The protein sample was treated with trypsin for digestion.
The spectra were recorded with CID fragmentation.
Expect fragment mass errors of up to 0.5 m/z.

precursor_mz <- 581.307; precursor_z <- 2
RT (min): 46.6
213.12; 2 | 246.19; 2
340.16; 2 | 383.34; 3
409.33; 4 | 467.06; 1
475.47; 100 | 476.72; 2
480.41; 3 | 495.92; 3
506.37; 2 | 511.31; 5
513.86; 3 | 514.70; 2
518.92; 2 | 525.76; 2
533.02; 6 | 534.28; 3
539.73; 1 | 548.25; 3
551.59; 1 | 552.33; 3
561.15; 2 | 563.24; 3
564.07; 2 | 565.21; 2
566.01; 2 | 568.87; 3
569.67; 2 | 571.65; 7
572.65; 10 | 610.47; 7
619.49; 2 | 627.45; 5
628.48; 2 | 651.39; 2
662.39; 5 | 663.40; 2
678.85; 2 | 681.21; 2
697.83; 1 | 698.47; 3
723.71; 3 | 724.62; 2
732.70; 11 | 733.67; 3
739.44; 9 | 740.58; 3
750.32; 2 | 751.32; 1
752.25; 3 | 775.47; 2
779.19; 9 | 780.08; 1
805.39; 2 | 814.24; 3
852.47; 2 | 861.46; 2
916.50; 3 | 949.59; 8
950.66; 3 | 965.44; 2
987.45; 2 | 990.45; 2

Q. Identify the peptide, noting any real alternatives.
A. {"PDPLEVQHAR": 0.99}

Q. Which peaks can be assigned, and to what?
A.
383.34  y3
475.47  y8++
511.31  y4
533.02  y9++
534.28  b5-H2O
552.33  b5
572.65  parent-H2O++
610.47  y5
651.39  b6
739.44  y6
740.58  y6 isotope
916.50  b8
949.59  y8
950.66  y8 isotope

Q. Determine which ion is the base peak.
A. The signal at m/z 475.47 corresponds to y8++, namely the last 8 residues (PLEVQHAR), charge 2+.